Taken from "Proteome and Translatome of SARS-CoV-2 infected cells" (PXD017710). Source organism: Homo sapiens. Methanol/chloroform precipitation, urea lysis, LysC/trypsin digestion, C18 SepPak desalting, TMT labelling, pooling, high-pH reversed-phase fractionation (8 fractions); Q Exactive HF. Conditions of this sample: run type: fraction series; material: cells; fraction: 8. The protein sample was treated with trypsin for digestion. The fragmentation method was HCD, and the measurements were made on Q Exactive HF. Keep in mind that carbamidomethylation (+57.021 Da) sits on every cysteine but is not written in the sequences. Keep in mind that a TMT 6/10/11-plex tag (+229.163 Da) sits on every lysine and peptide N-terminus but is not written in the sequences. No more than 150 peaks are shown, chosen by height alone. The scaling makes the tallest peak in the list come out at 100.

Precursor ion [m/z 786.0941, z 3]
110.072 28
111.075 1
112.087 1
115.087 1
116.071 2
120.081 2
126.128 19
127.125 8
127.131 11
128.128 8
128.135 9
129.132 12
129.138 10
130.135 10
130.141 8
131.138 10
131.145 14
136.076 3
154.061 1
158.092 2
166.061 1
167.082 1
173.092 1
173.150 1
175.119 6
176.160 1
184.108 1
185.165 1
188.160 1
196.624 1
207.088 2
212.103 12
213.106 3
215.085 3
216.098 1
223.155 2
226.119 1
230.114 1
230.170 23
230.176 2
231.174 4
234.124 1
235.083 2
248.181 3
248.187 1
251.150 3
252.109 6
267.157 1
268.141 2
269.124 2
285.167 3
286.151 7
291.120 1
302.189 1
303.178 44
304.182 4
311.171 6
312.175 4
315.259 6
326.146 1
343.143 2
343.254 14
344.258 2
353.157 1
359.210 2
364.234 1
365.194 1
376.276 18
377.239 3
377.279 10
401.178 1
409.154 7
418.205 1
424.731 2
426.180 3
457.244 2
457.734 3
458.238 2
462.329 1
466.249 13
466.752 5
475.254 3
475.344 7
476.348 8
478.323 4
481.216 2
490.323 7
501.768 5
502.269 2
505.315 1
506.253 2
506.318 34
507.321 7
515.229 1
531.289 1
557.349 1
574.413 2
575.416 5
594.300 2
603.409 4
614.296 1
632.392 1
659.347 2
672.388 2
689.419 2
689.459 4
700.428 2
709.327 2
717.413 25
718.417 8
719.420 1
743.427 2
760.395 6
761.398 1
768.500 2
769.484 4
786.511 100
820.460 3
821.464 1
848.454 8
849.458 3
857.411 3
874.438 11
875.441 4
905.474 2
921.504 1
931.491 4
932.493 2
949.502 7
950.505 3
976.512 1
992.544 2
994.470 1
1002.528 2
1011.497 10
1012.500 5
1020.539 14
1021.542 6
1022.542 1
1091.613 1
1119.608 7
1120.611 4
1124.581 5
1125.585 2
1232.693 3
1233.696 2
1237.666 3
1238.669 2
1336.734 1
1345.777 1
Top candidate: LYPNMTAVLLHNTQLDQR
Match confidence: confident
Other possibilities: nothing close
Mods: only the fixed ones
Chemical formula: C101[13C]4H171N28[15N]O30S
Matched intensity: 65%
Bonds covered: 16 of 17
Order not shown by the fragments: P3-N4
Identified fragments:
imm. H	110.072
imm. H isotope	111.075
imm. R-NH3	112.087
reporter	126.128
reporter	127.125
reporter	127.131
reporter	128.128
reporter	128.135
reporter	129.132
reporter	129.138
reporter	130.135
reporter	130.141
reporter	131.138
reporter	131.145
imm. Y	136.076
y_1-NH3+	158.092
TA internal	173.092
y_1+	175.119
PN-CO internal	184.108
PN internal	212.103
PN internal isotope	213.106
NT internal	216.098
LH-CO internal	223.155
TQ internal	230.114
whole tag	230.170
whole tag isotope	231.174
LH internal	251.150
HN internal	252.109
y_2-H2O+	285.167
y_2-NH3+	286.151
y_2+	303.178
y_2+ isotope	304.182
a_1+	315.259
PNM internal	343.143
b_1+	343.254
b_1+ isotope	344.258
HNT internal	353.157
LLH internal	364.234
LHN internal	365.194
y_3-NH3+	401.178
y_3+	418.205
NTQL internal	457.244
a_2+	478.323
HNTQ internal	481.216
y_8++	506.253
b_2+	506.318
b_2+ isotope	507.321
PNMTA internal	515.229
y_4+	531.289
PNMTAV internal	614.296
y_5+	659.347
a_4+	689.419
b_4+	717.413
b_4+ isotope	718.417
b_4+ 2nd isotope	719.420
y_6+	760.395
y_6+ isotope	761.398
a_5+	820.460
a_5+ isotope	821.464
b_5+	848.454
b_5+ isotope	849.458
y_7-NH3+	857.411
y_7+	874.438
y_7+ isotope	875.441
a_6+	921.504
b_6-H2O+	931.491
b_6-H2O+ isotope	932.493
b_6+	949.502
b_6+ isotope	950.505
a_7+	992.544
y_8-NH3+	994.470
b_7-H2O+	1002.528
y_8+	1011.497
y_8+ isotope	1012.500
b_7+	1020.539
b_7+ isotope	1021.542
b_7+ 2nd isotope	1022.542
a_8+	1091.613
b_8+	1119.608
b_8+ isotope	1120.611
y_9+	1124.581
y_9+ isotope	1125.585
b_9+	1232.693
b_9+ isotope	1233.696
y_10+	1237.666
y_10+ isotope	1238.669
y_11+	1336.734
b_10+	1345.777